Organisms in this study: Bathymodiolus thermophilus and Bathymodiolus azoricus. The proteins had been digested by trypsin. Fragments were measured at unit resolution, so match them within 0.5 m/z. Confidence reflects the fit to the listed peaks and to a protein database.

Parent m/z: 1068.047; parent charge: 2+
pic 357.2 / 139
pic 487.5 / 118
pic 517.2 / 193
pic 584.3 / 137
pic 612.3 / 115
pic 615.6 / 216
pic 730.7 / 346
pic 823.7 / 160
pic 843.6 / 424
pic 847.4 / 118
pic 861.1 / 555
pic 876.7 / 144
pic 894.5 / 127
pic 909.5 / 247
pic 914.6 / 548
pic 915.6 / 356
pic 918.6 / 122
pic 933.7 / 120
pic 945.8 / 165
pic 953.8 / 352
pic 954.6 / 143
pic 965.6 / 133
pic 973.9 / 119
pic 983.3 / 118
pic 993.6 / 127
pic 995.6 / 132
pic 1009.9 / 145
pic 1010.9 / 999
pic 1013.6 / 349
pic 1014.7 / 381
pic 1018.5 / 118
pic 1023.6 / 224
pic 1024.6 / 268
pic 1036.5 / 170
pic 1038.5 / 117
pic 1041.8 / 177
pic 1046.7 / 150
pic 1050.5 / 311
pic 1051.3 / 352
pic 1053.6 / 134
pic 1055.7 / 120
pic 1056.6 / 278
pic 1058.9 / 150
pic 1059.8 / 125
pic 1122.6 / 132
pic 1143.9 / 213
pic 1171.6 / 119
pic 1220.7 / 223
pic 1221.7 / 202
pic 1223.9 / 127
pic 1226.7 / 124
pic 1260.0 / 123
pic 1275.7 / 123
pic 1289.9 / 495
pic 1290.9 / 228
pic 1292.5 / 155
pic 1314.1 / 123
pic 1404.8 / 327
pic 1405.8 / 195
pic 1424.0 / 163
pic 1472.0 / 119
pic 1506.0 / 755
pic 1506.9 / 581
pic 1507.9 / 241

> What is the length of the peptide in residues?
Length: 19 residues.

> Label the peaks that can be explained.
1010.9 is y18++ | 1506.0 is y13 | 1506.9 is y13 13C | 914.6 is y8 | 1289.9 is y11 | 843.6 is y7 | 915.6 is y8 13C | 953.8 is y17++ | 1013.6 is y9 | 730.7 is y6 | 1404.8 is y12 | 1290.9 is y11 13C | 615.6 is y5 | 517.2 is b5 | 965.6 is a9 | 1122.6 is b10 | 993.6 is b9 | 1275.7 is b12-NH3 | 487.5 is y4 | 612.3 is b6-H2O

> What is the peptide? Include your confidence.
DNADTITDFEVAIDKLNLK [firm, 99%]

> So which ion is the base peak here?
The signal at m/z 1010.9 corresponds to y18++, namely the last 18 residues (NADTITDFEVAIDKLNLK), charge 2+.